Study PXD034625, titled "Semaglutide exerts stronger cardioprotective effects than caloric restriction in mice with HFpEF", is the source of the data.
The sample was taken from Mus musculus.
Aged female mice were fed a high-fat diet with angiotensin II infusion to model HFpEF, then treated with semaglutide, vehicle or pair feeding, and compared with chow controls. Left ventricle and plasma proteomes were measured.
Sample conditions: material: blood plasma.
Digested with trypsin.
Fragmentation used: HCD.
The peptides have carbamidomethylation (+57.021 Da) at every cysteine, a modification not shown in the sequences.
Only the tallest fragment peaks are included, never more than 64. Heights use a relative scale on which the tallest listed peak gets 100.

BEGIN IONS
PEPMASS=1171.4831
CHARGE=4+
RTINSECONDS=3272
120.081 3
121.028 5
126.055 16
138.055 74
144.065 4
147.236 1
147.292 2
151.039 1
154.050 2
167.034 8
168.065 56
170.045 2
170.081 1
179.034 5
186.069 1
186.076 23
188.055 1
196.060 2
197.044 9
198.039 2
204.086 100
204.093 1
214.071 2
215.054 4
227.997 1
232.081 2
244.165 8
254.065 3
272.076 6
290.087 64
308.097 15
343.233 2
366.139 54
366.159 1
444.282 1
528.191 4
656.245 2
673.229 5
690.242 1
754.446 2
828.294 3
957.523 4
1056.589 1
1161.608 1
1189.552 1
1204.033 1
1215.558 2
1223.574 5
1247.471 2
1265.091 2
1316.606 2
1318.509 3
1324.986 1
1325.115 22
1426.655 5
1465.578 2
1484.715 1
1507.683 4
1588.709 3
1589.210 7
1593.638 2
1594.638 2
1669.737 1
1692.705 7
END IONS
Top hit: GVDSCHGDSGGAFAFQVPN[Glycan:HexNAc4Hex5NeuGc2]VTVPK (90%)
Modifications: an N-glycan of composition HexNAc4Hex5NeuGc2 on N19 | Error: +0.6 ppm | Bonds covered: 10 of 23 | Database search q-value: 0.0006 | Protein match: Complement C1s-1 subcomponent (C1s1, Q8CG14) | Position in protein: 623-646 | Species: Mus musculus | Order not shown by the fragments: G1-H6, G7-D8, S9-F13, P18-V20, P23-K24
Fragment matches: 244.165 -> y2+, 343.233 -> y3+, 444.282 -> y4+, 754.446 -> y7+, 656.245 -> b6+, 828.294 -> b8+, 1247.471 -> b13+, 1318.509 -> b14+, 1465.578 -> b15+, 1593.638 -> b16+, 1692.705 -> b17+, 138.055 -> HexNAc fragment, 144.065 -> HexNAc fragment, 168.065 -> HexNAc-2H2O, 186.076 -> HexNAc-H2O, 204.086 -> HexNAc, 290.087 -> NeuGc-H2O, 308.097 -> NeuGc, 366.139 -> HexHexNAc, 528.191 -> Hex2HexNAc, 1223.574 -> Y0++, 1325.115 -> Y1++, 1426.655 -> Y2++, 1507.683 -> Y3++, 1588.709 -> Y4++, 1669.737 -> Y5++, 120.081 -> Imm-F, 1589.210 -> Y4++ 13C, 1594.638 -> b16+ 13C